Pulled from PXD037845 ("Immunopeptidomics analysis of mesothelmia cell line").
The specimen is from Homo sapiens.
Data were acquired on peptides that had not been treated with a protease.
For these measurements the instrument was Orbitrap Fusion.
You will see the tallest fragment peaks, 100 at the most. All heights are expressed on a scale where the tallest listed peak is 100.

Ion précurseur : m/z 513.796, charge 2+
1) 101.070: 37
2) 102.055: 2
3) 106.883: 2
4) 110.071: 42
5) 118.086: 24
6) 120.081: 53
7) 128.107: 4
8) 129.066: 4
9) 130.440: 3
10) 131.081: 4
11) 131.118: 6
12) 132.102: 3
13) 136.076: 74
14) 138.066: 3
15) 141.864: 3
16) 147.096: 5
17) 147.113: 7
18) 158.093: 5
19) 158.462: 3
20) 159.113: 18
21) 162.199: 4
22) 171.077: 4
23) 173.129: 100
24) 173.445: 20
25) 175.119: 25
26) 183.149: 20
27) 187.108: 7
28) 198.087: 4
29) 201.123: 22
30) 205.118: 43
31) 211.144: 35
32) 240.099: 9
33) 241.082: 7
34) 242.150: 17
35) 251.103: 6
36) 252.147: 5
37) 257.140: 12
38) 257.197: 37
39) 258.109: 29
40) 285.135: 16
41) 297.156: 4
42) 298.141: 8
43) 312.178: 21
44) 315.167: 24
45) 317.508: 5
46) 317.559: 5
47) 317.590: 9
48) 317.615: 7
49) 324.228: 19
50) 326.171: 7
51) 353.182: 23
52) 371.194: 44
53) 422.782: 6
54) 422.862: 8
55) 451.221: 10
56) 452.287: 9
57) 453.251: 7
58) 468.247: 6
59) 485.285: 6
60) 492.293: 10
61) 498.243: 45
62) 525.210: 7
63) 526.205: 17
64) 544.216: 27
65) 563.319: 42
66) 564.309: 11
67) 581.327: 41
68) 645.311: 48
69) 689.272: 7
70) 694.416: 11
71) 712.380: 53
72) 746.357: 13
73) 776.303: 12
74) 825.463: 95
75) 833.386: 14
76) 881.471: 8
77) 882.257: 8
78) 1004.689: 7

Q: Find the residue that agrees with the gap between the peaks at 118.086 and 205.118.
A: The two peaks differ by 87.032; this matches serine (S), residue mass 87.032.

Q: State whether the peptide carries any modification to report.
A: No, none.

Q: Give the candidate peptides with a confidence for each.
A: QEIPLLQSV
Confidence: 99%

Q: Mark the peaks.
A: 101.070 -> a1 | 102.055 -> imm. E | 118.086 -> y1 | 187.108 -> y2-H2O | 205.118 -> y2 | 240.099 -> b2-H2O | 241.082 -> b2-NH3 | 258.109 -> b2 | 315.167 -> y3-H2O | 324.228 -> IPL internal | 353.182 -> b3-H2O | 371.194 -> b3 | 451.221 -> b4-NH3 | 452.287 -> PLLQ internal | 468.247 -> b4 | 563.319 -> b5-H2O | 564.309 -> b5-NH3 | 581.327 -> b5 | 694.416 -> b6